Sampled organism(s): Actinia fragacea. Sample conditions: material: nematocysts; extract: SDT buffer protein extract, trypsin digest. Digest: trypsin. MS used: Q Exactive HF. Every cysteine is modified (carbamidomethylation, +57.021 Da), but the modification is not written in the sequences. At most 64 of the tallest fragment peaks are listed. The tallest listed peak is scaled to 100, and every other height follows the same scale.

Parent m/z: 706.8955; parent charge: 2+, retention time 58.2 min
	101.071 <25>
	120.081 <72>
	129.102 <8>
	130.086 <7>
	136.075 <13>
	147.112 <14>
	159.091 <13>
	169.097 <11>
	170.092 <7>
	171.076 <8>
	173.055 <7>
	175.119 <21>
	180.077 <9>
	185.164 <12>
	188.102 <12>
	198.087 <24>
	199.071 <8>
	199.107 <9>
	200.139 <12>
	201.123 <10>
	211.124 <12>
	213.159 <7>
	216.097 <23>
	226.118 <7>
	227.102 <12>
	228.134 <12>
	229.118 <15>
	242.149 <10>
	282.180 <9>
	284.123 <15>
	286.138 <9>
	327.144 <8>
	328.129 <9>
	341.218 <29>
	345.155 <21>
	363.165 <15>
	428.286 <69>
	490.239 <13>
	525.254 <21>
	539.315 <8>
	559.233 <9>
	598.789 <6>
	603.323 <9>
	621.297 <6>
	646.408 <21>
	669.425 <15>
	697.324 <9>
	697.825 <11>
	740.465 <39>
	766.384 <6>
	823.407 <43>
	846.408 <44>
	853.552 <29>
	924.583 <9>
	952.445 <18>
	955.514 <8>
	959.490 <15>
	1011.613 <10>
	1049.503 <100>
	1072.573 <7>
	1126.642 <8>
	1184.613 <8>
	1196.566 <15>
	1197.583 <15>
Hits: {"LVQILPQSWSNK": "90%"}
Intensity explained: 17% | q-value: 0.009 | Protein match: Uncharacterized protein LOC116296722 (LOC116296722, A0A6P8HZ03) | Residues the ladder does not order: L1-V2, P6-Q7, S8-N11
Fragment assignments:
	101.071 <25> [immonium Q]
	120.081 <72> [?]
	129.102 <8> [y1-H2O]
	130.086 <7> [y1-NH3]
	136.075 <13> [?]
	147.112 <14> [y1]
	159.091 <13> [immonium W]
	169.097 <11> [?]
	170.092 <7> [?]
	171.076 <8> [?]
	173.055 <7> [?]
	175.119 <21> [?]
	180.077 <9> [?]
	185.164 <12> [a2]
	188.102 <12> [?]
	198.087 <24> [?]
	199.071 <8> [?]
	199.107 <9> [?]
	200.139 <12> [?]
	201.123 <10> [?]
	211.124 <12> [?]
	213.159 <7> [b2]
	216.097 <23> [?]
	226.118 <7> [?]
	227.102 <12> [?]
	228.134 <12> [?]
	229.118 <15> [?]
	242.149 <10> [?]
	282.180 <9> [?]
	284.123 <15> [?]
	286.138 <9> [?]
	327.144 <8> [?]
	328.129 <9> [?]
	341.218 <29> [b3]
	345.155 <21> [?]
	363.165 <15> [?]
	428.286 <69> [?]
	490.239 <13> [?]
	525.254 <21> [?]
	539.315 <8> [?]
	559.233 <9> [?]
	598.789 <6> [?]
	603.323 <9> [?]
	621.297 <6> [y5]
	646.408 <21> [?]
	669.425 <15> [?]
	697.324 <9> [?]
	697.825 <11> [?]
	740.465 <39> [?]
	766.384 <6> [?]
	823.407 <43> [?]
	846.408 <44> [y7]
	853.552 <29> [?]
	924.583 <9> [?]
	952.445 <18> [?]
	955.514 <8> [?]
	959.490 <15> [y8]
	1011.613 <10> [?]
	1049.503 <100> [?]
	1072.573 <7> [y9]
	1126.642 <8> [?]
	1184.613 <8> [?]
	1196.566 <15> [?]
	1197.583 <15> [?]
Likely also present: GDLDSAIALQPALK (2+, m/z 706.39): b2 173.06, b3 286.14, y4 428.29, b6 559.23, y6 669.43, y7 740.47, y8 853.55, y9 924.58, y10 1011.61, y11 1126.64